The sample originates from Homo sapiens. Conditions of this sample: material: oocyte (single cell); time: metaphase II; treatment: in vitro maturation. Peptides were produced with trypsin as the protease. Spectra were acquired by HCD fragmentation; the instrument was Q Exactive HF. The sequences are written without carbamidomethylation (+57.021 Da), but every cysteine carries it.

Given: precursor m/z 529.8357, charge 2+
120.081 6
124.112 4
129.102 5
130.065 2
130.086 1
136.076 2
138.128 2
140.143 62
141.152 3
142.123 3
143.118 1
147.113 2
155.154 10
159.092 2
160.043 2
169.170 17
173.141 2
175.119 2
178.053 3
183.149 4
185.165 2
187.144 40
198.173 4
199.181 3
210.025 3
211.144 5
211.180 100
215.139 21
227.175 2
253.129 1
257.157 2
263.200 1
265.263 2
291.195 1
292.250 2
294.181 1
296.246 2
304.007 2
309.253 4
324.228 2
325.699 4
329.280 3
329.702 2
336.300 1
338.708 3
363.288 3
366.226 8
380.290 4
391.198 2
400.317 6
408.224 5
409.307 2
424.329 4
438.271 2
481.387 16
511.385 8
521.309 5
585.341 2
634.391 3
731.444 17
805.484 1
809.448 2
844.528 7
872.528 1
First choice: TILPLINFK [99%]
Formula: C52H87N11O12 | Precursor mass error: +3.1 ppm | Explained intensity: 29% | Bonds covered: 7 of 8 | Protein: 1-phosphatidylinositol 4,5-bisphosphate phosphodiesterase gamma-2 (PLCG2, P16885) | Residues: 168-176 | Observed mass: 1057.657 Da
Peak labels: {"120.081": "imm(F)", "129.102": "y1-H2O", "130.086": "y1-NH3", "147.113": "y1", "187.144": "a2", "215.139": "b2", "294.181": "y2", "324.228": "internal-ILP", "366.226": "y6^2+", "391.198": "y3-NH3", "408.224": "y3", "438.271": "internal-PLIN", "521.309": "y4", "585.341": "internal-PLINF", "634.391": "y5", "731.444": "y6", "844.528": "y7"}